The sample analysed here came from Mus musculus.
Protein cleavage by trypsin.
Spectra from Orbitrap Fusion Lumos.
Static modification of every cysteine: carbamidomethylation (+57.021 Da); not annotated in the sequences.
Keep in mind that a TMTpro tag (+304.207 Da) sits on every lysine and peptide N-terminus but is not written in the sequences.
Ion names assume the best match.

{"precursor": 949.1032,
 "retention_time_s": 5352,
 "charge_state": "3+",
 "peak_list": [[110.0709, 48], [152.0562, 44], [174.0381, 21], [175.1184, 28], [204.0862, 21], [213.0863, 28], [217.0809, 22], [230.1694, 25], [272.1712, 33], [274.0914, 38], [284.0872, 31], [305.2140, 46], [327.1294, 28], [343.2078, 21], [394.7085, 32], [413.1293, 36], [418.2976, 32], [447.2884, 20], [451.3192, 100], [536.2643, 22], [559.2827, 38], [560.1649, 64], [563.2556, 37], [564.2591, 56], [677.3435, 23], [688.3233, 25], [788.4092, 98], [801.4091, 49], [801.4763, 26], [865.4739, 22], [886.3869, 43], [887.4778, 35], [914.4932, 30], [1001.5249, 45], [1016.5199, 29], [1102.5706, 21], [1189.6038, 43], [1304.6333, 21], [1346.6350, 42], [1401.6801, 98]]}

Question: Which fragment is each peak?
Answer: 175.1184 = y1 +R, 272.1712 = y2 +P, 343.2078 = y3 +A, 559.2827 = y5 +SE, 688.3233 = y6 +E, 801.4091 = y7 +L, 914.4932 = y8 +L, 1001.5249 = y9 +S, 1102.5706 = y10 +T, 1189.6038 = y11 +S, 1304.6333 = y12 +D, 1401.6801 = y13 +P, 418.2976 = b1 +L, 886.3869 = b5, 788.4092 = b5-H3PO4, 887.4778 = b6-H3PO4, 1016.5199 = b7-H3PO4, 1346.6350 = b10-H3PO4, 213.0863 = internal DP, 217.0809 = internal ES, 305.2140 = tag ion

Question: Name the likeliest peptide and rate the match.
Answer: LGS[Phospho]EDVESQDPDSTSLLESEAPR, almost certain

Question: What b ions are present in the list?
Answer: b1 and b5.

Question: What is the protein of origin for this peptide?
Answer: E3 ubiquitin-protein ligase TRIM47 (Trim47, Q8C0E3), residues 401 to 423.

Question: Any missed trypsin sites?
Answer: None.

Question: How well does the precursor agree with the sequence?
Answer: Calculation gives m/z 949.1031, hence an error of +0.1 ppm.